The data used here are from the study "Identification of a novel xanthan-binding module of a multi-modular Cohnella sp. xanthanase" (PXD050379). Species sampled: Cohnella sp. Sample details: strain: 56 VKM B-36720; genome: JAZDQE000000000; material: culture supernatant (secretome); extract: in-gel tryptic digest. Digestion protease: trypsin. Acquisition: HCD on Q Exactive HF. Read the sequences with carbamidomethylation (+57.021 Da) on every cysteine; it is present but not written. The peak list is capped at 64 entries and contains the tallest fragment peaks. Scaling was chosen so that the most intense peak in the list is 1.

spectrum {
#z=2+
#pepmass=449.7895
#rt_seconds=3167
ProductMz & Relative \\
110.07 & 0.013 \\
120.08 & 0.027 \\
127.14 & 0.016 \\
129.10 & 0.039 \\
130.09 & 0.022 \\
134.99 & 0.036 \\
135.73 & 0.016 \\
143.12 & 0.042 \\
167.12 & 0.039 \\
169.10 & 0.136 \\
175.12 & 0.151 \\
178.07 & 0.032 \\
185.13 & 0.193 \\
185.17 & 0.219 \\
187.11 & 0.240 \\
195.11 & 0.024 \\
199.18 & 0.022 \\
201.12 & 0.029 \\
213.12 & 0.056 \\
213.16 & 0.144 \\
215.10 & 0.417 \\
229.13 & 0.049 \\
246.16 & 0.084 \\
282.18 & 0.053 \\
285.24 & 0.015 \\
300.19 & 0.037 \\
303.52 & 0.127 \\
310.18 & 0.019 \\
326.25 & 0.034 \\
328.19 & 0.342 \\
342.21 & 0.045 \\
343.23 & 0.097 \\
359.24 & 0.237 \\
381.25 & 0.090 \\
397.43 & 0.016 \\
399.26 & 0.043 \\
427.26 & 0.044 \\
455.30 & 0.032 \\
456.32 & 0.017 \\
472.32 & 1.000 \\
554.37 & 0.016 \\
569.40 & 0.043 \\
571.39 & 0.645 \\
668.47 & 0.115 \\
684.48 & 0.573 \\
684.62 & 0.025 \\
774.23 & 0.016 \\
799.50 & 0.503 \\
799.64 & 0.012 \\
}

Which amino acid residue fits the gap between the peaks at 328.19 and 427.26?
The two peaks differ by 99.07; this matches valine (V), residue mass 99.07.

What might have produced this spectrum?
VDLVILAR (almost certain, 99%)

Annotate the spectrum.
y(1) at 175.12; internal-LA at 185.13; internal-LV-CO at 185.17; a(2) at 187.11; internal-LV at 213.16; b(2) at 215.10; y(2)-NH3 at 229.13; y(2) at 246.16; a(3) at 300.19; b(3)-H2O at 310.18; internal-LVI at 326.25; b(3) at 328.19; y(3)-NH3 at 342.21; y(3) at 359.24; a(4) at 399.26; b(4) at 427.26; y(4)-NH3 at 455.30; y(4) at 472.32; y(5) at 571.39; y(6) at 684.48; y(7) at 799.50

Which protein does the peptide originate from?
Formyltetrahydrofolate deformylase (purU, A0ABT6TK66, Cohnella hashimotonis), residues 180 to 187.

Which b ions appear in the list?
b2, b3 and b4.

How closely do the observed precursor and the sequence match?
That is an error of -0.3 ppm, since the calculated m/z is 449.7897.